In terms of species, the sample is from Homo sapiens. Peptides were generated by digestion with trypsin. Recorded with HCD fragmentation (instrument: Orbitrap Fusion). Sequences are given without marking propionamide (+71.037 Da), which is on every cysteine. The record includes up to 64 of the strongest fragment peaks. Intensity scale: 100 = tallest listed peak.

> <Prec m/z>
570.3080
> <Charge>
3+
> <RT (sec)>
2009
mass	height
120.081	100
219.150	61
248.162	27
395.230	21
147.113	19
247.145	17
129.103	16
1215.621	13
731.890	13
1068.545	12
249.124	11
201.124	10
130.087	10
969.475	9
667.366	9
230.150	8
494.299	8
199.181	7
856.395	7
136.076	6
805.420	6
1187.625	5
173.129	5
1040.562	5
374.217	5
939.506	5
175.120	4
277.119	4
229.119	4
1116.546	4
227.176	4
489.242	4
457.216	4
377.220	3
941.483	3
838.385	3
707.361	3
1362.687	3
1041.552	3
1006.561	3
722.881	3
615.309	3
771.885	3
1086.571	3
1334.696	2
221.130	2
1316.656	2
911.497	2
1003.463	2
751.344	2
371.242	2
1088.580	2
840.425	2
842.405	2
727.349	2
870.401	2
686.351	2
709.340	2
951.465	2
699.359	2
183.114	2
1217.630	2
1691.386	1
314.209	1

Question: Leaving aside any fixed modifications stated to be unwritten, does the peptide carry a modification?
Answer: None.

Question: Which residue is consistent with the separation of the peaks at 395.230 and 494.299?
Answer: The observed gap, 99.069, agrees with the residue mass of valine (V), 99.068.

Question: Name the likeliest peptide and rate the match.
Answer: VFEGNRPTNSIVFTK - 99%

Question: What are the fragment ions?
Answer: 120.08 immonium F | 129.10 y1-18 | 130.09 y1-17 | 147.11 y1 | 173.13 internal SI-28 | 183.11 internal SI-18 | 201.12 internal SI | 219.15 a2 | 221.13 internal FT-28 | 230.15 y2-18 | 247.15 b2 | 248.16 y2 | 249.12 internal FT | 277.12 internal FE | 377.22 y3-18 | 395.23 y3 | 457.22 internal EGNR | 494.30 y4 | 667.37 y12^2 | 722.88 y13-18^2 | 731.89 y13^2 | 805.42 y14^2 | 1006.56 y9 | 1187.63 a11 | 1215.62 b11

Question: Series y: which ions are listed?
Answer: y1, y2, y3, y4, y9, y12, y13 and y14.

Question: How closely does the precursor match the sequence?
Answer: m/z calculated: 570.3054. Resulting error: +4.5 ppm.